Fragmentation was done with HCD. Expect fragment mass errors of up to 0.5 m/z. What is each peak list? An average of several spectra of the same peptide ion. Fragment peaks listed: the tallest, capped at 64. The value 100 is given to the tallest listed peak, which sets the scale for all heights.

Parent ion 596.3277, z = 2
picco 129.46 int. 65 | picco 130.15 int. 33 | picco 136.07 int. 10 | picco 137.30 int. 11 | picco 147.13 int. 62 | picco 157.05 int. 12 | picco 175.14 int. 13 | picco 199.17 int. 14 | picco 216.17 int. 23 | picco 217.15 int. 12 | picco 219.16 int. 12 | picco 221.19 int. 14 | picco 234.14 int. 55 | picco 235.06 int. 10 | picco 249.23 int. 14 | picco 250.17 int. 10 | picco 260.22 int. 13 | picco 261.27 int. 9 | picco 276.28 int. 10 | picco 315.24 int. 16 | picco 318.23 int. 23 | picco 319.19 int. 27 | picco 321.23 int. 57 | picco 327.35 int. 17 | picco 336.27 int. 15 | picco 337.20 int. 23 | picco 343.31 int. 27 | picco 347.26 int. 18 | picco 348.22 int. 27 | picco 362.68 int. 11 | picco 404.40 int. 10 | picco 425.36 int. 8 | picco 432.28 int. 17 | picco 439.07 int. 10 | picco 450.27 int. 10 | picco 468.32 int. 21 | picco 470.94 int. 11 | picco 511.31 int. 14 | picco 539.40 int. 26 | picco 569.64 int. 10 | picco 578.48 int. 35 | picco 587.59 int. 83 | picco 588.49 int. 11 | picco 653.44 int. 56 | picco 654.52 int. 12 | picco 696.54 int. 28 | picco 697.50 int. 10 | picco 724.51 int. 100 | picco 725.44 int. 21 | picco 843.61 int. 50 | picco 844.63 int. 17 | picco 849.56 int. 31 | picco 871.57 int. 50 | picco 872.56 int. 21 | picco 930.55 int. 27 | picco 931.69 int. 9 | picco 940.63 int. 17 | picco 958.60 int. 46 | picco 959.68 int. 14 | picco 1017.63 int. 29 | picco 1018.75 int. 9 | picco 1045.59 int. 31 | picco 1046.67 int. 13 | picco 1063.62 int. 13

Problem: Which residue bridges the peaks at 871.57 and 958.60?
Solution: The step is 87.03; serine (S) has residue mass 87.03 and matches it.

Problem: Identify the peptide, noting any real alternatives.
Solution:
  RSVPVGGAFSSK	99%

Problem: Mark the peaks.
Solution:
724.51: b8
587.59: precursor-H2O++
147.13: y1
321.23: y3
653.44: y7
234.14: y2
871.57: b9
958.60: b10
130.15: y1-NH3
849.56: y9
1045.59: b11
1017.63: y11-H2O or a11
696.54: a8
930.55: y10-H2O or a10
343.31: b3
539.40: y5 or b5
216.17: a2 or y2-H2O
872.56: b9 iso1
725.44: b8 iso1
468.32: y4
327.35: y7++ or b7++
940.63: b10-H2O
315.24: a3
959.68: b10 iso1
1046.67: b11 iso1
654.52: y7 iso1
450.27: y4-H2O
425.36: y9++

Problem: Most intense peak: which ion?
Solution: It is b8 at m/z 724.51: the first 8 residues (RSVPVGGA), charge 1+.

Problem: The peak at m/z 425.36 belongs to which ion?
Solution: m/z 425.36, ion y9++, the last 9 residues (PVGGAFSSK), charge 2+.

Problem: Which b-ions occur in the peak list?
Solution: b3, b8, b9, b10 and b11.

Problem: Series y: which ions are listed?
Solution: y1, y2, y3, y4, y7 and y9.